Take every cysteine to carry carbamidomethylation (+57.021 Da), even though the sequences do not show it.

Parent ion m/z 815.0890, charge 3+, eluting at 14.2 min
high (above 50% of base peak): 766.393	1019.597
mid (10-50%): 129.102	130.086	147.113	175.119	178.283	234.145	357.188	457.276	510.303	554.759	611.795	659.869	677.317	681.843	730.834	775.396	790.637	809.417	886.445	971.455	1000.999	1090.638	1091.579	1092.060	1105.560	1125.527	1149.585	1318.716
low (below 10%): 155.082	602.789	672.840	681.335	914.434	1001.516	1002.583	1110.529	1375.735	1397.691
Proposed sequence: AERPGTNSTGPGPMAPPRAPGPLSK
Confidence in the match: highly likely
Mods: none; Calculated mass: 2442.2438 Da; Intensity explained: 55%; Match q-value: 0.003; Protein's organism: Mus musculus; Residues the ladder does not order: A1-R3, P4-T9, P11-G12, P16-L23
Fragment matches:
1019.597,y10
129.102,y1-H2O
971.455,b10
1125.527,b12
510.303,y10^2
234.145,y2
611.795,b13^2
147.113,y1
1090.638,y11
1105.560,b23^2
357.188,b3
809.417,p-NH3^3
1318.716,y13
130.086,y1-NH3
554.759,b12-NH3^2
659.869,y13^2
677.317,b14^2
155.082,internal PG
914.434,b9
1002.583,y10-NH3
602.789,b13-H2O^2

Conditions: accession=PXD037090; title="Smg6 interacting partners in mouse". organism=Mus musculus. Experimental condition: material: chromatoid body from testis; genotype: control (Smg6 floxed, Ngn3-Cre negative); extract: DDX4 immunoprecipitation (chromatoid body isolation). The protein sample was treated with trypsin for digestion. MS/MS on LTQ Orbitrap Elite, fragmentation by HCD.